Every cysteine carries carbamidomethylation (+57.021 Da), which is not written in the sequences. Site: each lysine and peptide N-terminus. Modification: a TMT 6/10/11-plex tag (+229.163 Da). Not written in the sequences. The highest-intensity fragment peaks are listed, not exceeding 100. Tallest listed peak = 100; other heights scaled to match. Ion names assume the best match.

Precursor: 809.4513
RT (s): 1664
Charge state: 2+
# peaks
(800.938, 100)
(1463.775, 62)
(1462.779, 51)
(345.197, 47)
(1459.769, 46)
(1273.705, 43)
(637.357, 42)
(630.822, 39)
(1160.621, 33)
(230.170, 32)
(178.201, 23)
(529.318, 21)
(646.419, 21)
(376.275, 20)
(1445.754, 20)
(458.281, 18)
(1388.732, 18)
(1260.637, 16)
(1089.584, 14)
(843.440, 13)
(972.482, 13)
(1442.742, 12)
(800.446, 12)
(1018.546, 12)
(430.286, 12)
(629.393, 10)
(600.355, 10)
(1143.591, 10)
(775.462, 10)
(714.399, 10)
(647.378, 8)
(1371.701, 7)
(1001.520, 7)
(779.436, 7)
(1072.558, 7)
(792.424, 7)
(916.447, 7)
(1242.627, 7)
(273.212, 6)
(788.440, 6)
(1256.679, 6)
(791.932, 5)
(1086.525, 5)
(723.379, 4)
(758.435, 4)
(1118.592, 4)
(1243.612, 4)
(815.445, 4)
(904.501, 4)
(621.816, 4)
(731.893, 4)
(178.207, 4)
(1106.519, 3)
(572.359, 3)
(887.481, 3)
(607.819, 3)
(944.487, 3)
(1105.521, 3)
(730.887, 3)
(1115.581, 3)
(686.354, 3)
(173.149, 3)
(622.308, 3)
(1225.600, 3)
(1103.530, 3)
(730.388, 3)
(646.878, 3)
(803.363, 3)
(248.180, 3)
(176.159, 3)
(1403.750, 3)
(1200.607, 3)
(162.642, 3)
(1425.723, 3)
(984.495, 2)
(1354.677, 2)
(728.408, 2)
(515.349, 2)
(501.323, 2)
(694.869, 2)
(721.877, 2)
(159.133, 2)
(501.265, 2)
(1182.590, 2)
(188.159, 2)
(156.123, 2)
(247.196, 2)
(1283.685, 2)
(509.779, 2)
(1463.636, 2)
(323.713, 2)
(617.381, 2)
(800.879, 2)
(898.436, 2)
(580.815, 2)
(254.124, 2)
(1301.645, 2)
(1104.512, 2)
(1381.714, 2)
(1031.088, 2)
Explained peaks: whole tag = 230.170, b1 = 345.197, y1 = 376.275, a2 = 430.286, b2 = 458.281, y6-NH3++ = 501.265, a3 = 501.323, y6++ = 509.779, y2-NH3 = 515.349, b3 = 529.318, a4 = 572.359, y8++ = 580.815, b4 = 600.355, b9++ = 621.816, y3-NH3 = 629.393, y9++ = 637.357, y3 = 646.419, b5 = 714.399, y4-NH3 = 758.435, y4 = 775.462, p-H2O++ = 800.446, p-NH3++ = 800.938, a6 = 815.445, b6 = 843.440, y5-NH3 = 887.481, y5 = 904.501, a7 = 944.487, b7 = 972.482, y6-NH3 = 1001.520, y6 = 1018.546, y7-NH3 = 1072.558, b8 = 1086.525, y7 = 1089.584, y8-NH3 = 1143.591, y8 = 1160.621, b9-NH3 = 1225.600, b9 = 1242.627, y9-NH3 = 1256.679, y9 = 1273.705
Candidate: DIAANEENRK (0.99)
Monoisotopic mass: 1616.8888 Da; Mass error: -0.5 ppm; Intensity explained: 56%; Bonds covered: 9 of 9; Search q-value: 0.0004; Source protein: Adapter Sh3bgrl (Sh3bgrl, Q9JJU8); Location: 38-47; Protein's organism: Mus musculus; Neutral mass: 1616.888 Da; Residues the ladder does not order: none

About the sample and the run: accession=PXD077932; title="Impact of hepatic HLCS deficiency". Taxon: Mus musculus. Conditions of this sample: run type: fraction series; material: liver; genotype: Hlcs floxed; time: 24 h fasted; tmt mix: eGFP-injected control and iCre-injected Hlcs liver knockout; fraction: 19. The digest was prepared with trypsin. These are HCD spectra acquired on Orbitrap Fusion Lumos.